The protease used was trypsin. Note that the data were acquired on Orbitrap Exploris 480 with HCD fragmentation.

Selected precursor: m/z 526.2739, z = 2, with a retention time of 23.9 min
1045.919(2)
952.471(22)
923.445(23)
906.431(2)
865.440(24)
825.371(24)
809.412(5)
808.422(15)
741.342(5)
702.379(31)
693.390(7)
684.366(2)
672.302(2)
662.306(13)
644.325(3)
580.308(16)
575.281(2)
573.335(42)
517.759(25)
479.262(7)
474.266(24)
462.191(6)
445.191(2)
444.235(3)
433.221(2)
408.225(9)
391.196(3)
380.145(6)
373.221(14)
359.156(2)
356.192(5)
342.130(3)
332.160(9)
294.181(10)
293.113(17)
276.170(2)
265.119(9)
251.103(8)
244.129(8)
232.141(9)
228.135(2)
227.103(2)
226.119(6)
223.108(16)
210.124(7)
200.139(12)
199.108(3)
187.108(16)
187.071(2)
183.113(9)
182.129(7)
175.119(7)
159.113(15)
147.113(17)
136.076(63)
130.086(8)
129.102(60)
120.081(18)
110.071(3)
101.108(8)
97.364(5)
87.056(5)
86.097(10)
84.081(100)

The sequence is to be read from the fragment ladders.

Precursor: m/z 526.2739; charge: 2+; neutral mass: 1050.533 Da.

We read the y series from the C-terminus, starting from water plus a proton (19.018):
y1 147.113: +128.095 = K
y2 294.181: +147.068 = F
y3 408.225: +114.044 = N
y4 479.262: +71.037 = A
y5 580.308: +101.046 = T
y6 693.390: +113.082 = L/I
y7 808.422: +115.032 = D
y8 923.445: +115.023 = D
Last y ion to MH+: 128.10 = K

With a proton (1.007) as the starting point, the b ladder from the N-terminus reads:
b2 244.129: +243.122 = possibly D + K, or R + S (order not shown)
b3 359.156: +115.027 = D
b(n) 644.325: +285.169 = a gap of unknown composition
From the last b ion to the whole peptide (MH+, less water): 389.20 = a gap of unknown composition

The peptide that matches is KDDITANFK, with a calculated mass of 1050.535 Da. The mass differences alone cannot distinguish L from I.

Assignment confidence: very high
Explained peaks: 84.081 = K-17 immonium; 86.097 = L/I immonium; 87.056 = N immonium; 101.108 = a(1); 120.081 = F immonium; 129.102 = y(1)-18; 130.086 = y(1)-17; 147.113 = y(1); 226.119 = b(2)-18; 227.103 = b(2)-17; 244.129 = b(2); 276.170 = y(2)-18; 294.181 = y(2); 342.130 = b(3)-17; 359.156 = b(3); 391.196 = y(3)-17; 408.225 = y(3); 445.191 = int(DDIT); 479.262 = y(4); 517.759 = parent-17^2; 580.308 = y(5); 644.325 = b(6); 693.390 = y(6); 741.342 = b(7)-17; 808.422 = y(7); 923.445 = y(8)
Probable second peptide in the scan: VSYEVTPTR/2 at m/z 526.27, with 175.119 = y(1); 187.108 = b(2); 373.221 = y(3); 474.266 = y(4); 573.335 = y(5); 702.379 = y(6); 865.440 = y(7); 952.471 = y(8)